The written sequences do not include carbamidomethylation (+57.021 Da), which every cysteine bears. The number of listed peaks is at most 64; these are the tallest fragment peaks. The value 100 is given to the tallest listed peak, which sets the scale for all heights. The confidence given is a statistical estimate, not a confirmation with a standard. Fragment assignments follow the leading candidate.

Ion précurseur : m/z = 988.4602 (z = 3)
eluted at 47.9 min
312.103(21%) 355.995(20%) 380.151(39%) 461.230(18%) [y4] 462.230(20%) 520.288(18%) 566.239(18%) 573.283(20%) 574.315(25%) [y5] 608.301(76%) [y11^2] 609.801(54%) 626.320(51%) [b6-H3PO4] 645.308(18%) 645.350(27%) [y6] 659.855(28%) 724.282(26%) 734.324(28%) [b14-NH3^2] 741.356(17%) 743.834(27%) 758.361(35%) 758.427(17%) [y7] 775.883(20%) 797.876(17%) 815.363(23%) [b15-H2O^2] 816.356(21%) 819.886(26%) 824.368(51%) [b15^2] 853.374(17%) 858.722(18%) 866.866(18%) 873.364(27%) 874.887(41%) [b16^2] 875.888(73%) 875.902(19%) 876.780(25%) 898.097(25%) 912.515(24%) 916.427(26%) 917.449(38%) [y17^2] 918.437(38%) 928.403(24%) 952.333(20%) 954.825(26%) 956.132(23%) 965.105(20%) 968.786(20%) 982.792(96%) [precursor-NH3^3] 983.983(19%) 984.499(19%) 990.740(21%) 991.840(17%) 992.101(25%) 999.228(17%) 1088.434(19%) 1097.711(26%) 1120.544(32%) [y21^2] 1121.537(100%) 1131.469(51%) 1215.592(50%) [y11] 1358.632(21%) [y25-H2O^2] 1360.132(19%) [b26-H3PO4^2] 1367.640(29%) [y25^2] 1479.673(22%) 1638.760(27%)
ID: TQGQKT[Phospho]PPPDPVGTYTPECALALNEAK (confidence 45%); T[Phospho]QGQKTPPPDPVGTYTPECALALNEAK (confidence 40%); something unlisted (confidence 15%)
The doubt is over which residue is modified.
Neutral mass: 2962.359 Da

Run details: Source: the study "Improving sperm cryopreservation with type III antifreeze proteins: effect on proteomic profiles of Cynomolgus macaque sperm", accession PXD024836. Conditions of this sample: organism: Macaca fascicularis; material: sperm. The proteins had been digested by trypsin. The instrument in this experiment was timsTOF Pro.